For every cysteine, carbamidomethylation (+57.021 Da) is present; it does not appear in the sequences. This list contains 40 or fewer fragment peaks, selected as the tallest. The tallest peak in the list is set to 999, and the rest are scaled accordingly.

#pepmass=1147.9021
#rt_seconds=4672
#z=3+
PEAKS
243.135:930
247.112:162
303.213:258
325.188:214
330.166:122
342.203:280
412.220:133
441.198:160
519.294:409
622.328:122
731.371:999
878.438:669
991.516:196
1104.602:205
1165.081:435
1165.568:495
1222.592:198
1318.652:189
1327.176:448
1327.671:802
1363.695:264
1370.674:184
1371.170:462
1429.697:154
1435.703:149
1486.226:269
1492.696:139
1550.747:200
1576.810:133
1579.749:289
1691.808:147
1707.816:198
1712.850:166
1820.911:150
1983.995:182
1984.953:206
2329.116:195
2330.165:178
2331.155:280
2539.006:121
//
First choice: IEVETESPLN[+0.9840]PTFYLQSESGDLIFPDTDRK (0.80)
Measured neutral mass: 3440.684 Da
Peak assignments: 243.135 [b2], 303.213 [y2], 330.166 [int(VET)], 342.203 [b3], 519.294 [y4], 622.328 [int(PTFYL)], 731.371 [y6], 878.438 [y7], 991.516 [y8], 1104.602 [y9], 1165.081 [y20(2+)], 1222.592 [y21(2+)], 1318.652 [y23-18(2+)], 1327.671 [y23(2+)], 1363.695 [y12], 1371.170 [y24(2+)], 1435.703 [y25(2+)], 1486.226 [y26(2+)], 1550.747 [y27(2+)], 1579.749 [y14], 1707.816 [y15], 1820.911 [y16], 1983.995 [y17], 2329.116 [y20]

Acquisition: Protein cleavage by trypsin. Peptide fragmentation: HCD.